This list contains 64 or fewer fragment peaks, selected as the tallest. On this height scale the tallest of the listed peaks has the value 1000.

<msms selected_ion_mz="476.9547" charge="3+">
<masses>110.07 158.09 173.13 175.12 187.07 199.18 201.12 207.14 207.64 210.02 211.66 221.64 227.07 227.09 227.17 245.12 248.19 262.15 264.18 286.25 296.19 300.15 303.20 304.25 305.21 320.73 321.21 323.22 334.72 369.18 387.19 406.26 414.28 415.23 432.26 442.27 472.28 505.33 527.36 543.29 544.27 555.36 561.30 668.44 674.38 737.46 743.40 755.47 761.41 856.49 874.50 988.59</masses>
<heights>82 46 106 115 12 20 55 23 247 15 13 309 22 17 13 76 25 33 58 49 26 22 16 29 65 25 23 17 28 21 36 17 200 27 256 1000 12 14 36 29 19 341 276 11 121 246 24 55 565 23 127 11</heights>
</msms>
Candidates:
#1 [+304.2071]-HLLSIEGLSR (confidence 99%)
Chemical formula: C57[13C]7H110N16[15N]2O18
Calculated monoisotopic mass: 1427.8421 Da
Precursor mass error: +0.1 ppm
Matched intensity: 87%
Cleavages seen: 8 of 9
Neutral mass: 1427.842 Da
Interpreted peaks:
mz,ion
175.12,y1
262.15,y2
432.26,y4
561.30,y5
674.38,y6
761.41,y7
874.50,y8
442.27,b1
221.64,b1^2
555.36,b2
668.44,b3
334.72,b3^2
755.47,b4
158.09,y1-NH3
245.12,y2-NH3
415.23,y4-NH3
543.29,y5-H2O
544.27,y5-NH3
743.40,y7-H2O
856.49,y8-H2O
737.46,b4-H2O
414.28,a1
527.36,a2
173.13,internal-LS-CO
187.07,internal-EG
199.18,internal-LL-CO
201.12,internal-LS
227.17,internal-LL
300.15,internal-IEG
387.19,internal-SIEG
110.07,H immonium
305.21,intact tag

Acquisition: Digest: trypsin. MS/MS acquired on Orbitrap Exploris 480. Fragment m/z values are singly charged equivalents where a charge could be assigned, and as recorded otherwise.